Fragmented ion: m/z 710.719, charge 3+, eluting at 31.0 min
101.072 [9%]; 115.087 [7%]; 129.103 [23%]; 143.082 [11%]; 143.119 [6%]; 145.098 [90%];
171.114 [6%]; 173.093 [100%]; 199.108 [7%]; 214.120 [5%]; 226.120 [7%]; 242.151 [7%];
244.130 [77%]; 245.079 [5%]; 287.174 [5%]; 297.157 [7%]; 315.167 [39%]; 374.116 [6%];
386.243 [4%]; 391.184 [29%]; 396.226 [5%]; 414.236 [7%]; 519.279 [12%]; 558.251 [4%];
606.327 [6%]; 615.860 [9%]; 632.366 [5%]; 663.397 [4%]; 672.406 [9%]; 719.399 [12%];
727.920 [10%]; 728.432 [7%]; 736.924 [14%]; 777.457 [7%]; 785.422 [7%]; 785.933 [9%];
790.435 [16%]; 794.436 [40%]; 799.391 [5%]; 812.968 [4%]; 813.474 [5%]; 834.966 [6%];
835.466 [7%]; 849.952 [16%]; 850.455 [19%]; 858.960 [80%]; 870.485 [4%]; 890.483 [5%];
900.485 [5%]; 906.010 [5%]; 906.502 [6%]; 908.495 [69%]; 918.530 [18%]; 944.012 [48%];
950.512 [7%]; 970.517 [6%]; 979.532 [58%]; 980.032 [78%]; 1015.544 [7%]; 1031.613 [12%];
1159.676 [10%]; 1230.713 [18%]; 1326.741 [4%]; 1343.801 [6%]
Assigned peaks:
391.184	y3+ +KDE
519.279	y4+ +K
632.366	y5+ +L
719.399	y6+ +S
790.435	y7+ +A
918.530	y8+ +K
1031.613	y9+ +L
1159.676	y10+ +Q
1230.713	y11+ +A
615.860	y11++
1343.801	y12+ +L
672.406	y12++
736.924	y13++ +E
794.436	y14++ +D
858.960	y15++ +E
908.495	y16++ +V
944.012	y17++ +A
979.532	y18++ +A
173.093	b2+ +TA
244.130	b3+ +A
315.167	b4+ +A
414.236	b5+ +V
870.485	b17++
245.079	y2-H2O+
663.397	y12-H2O++
727.920	y13-H2O++
849.952	y15-H2O++
970.517	y18-H2O++
226.120	b3-H2O+
297.157	b4-H2O+
396.226	b5-H2O+
145.098	a2+
287.174	a4+
386.243	a5+
115.087	AA-CO internal
143.082	AA internal
143.119	AV-CO internal
171.114	AV internal
214.120	AAA internal
242.151	QL internal
101.072	imm(Q)
850.455	y15-H2O++ isotope
980.032	y18++ isotope
Peptide candidates:
1. TAAAVEDELAQLKASLKKDE (prob. 0.99)
Modifications: none
Explained intensity: 88%
Bond coverage: 16 of 19
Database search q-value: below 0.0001
Source protein: PspA/IM30 family (DEACI_2451, A0A8S0WGD1)
Residues: 220-239
Taxon: Acididesulfobacillus acetoxydans
Measured neutral mass: 2129.135 Da

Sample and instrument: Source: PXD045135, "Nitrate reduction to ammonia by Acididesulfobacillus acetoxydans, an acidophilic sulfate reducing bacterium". Taxonomy: Acididesulfobacillus acetoxydans. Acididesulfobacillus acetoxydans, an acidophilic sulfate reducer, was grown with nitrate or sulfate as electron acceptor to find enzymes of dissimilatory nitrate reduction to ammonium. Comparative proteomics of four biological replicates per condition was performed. The sample: strain: DSM 29876; material: cells; medium: anoxic basal medium with glycerol and yeast extract; time: mid-exponential phase; treatment: sulfate as electron acceptor (20 mM sulfate). Proteins were subjected to digestion with trypsin. Spectra were acquired by HCD fragmentation; the instrument was Orbitrap Exploris 480.